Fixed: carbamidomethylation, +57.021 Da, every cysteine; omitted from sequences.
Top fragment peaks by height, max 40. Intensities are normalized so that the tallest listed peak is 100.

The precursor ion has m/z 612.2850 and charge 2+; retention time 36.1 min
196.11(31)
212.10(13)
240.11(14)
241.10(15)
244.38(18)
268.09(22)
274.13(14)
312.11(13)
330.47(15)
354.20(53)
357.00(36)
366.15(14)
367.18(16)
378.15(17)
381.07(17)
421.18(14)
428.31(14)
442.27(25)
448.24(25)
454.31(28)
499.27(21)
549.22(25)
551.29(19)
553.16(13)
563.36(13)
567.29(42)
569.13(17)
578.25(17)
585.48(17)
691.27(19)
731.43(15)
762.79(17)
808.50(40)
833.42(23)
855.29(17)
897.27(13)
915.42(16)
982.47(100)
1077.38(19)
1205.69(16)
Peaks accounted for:
  549.22 y5
  808.50 y7
  448.24 y8(2+)
  982.47 y9
  1077.38 b10
  274.13 y3-17
  312.11 b3-17
  915.42 b8-18
Candidate peptides:
* QLSSCVEESGK - 99%
Mods: only the fixed ones; Calculated mass: 1222.5500 Da; Precursor error: +4.5 ppm; Intensity explained: 28%; Neutral mass: 1222.555 Da

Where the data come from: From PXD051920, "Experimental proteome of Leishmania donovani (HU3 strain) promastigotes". Source organism: Leishmania donovani. Experimental condition: strain: HU3; material: promastigote cells; time: mid-logarithmic growth phase; medium: RPMI with 10% fetal bovine serum and hemin. The sample was digested using trypsin. Measurements were performed with LTQ Orbitrap Velos as the instrument. Low-resolution MS/MS; allow 0.5 m/z on fragment masses.